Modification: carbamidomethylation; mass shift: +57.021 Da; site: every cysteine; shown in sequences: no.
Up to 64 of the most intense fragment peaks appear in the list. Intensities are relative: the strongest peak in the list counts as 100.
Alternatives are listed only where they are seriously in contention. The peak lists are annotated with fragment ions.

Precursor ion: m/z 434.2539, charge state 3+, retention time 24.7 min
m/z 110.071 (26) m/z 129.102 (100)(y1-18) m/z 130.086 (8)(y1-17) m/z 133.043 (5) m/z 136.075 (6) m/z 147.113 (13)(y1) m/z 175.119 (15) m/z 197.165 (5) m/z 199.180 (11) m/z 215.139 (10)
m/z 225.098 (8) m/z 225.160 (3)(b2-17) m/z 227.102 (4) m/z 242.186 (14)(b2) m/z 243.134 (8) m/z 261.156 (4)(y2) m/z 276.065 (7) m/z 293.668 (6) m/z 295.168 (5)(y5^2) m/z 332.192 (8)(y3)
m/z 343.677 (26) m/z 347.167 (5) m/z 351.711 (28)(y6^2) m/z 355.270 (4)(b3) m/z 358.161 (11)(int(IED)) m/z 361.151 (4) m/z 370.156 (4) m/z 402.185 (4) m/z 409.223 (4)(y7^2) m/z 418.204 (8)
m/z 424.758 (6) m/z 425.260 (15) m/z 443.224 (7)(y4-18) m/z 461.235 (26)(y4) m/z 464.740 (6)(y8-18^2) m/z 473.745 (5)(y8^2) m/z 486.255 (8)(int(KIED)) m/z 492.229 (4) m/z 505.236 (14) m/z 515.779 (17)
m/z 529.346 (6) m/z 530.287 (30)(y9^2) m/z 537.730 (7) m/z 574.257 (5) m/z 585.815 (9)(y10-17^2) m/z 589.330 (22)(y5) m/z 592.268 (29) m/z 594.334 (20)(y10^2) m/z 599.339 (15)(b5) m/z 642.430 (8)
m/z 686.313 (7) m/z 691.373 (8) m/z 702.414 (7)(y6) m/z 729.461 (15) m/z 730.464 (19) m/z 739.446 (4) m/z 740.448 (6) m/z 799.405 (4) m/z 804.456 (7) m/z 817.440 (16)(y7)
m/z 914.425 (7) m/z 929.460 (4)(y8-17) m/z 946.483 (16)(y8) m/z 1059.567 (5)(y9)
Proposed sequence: LKIEDIKEANK (0.99)
PTMs: none
Calculated mass: 1299.7398 Da
Precursor error: +0.0 ppm
Matched intensity: 53%
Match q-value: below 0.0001
Taxon: Homo sapiens
Precursor neutral mass: 1299.740 Da
Order taken from the database: none

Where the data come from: The sample was sourced from Homo sapiens. Experimental condition: strain: U2OS; material: cells; genotype: overexpression of TMEM55B-GFP; extract: GFP immunoprecipitation, gel bands. Proteins were cut into peptides with trypsin. Setup: Orbitrap Fusion Lumos, HCD.